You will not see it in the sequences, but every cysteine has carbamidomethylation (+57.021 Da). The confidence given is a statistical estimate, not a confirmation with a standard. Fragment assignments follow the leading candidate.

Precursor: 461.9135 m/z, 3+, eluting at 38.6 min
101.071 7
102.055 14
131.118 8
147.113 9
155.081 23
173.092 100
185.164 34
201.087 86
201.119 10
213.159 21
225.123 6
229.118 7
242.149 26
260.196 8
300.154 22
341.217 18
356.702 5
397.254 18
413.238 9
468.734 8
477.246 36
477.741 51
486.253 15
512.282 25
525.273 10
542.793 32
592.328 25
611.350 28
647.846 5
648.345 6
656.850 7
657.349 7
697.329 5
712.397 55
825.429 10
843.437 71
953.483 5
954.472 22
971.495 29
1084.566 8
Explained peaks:
101.07	immonium Q
102.06	immonium E
147.11	y1
173.09	a2
185.16	VL-CO internal
201.09	b2
213.16	VL internal
229.12	EV internal
242.15	LQ internal
260.20	y2
300.15	b3
341.22	VLQ internal
356.70	y6^2
397.25	y3
413.24	b4
477.25	y8-H2O^2
477.74	y8-NH3^2
486.25	y8^2
512.28	y4
542.79	y9^2
592.33	y10^2
611.35	y5
647.85	y11-H2O^2
648.35	y11-H2O^2 isotope
656.85	y11^2
657.35	y11^2 isotope
712.40	y6
825.43	y7-H2O
843.44	y7
953.48	y8-H2O
954.47	y8-NH3
971.50	y8
Call: AEVLQMTVDHLK
ID confidence: 0.99
Alternatives: none
Modifications: none | Theoretical neutral mass: 1382.7228 Da | Error: -3.0 ppm | Cleavages seen: 11 of 11 | Residues whose order the peaks leave open: none

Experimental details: Recorded for this sample: run type: standard. For these spectra the fragmentation method was HCD. The sample consists of synthetic peptides.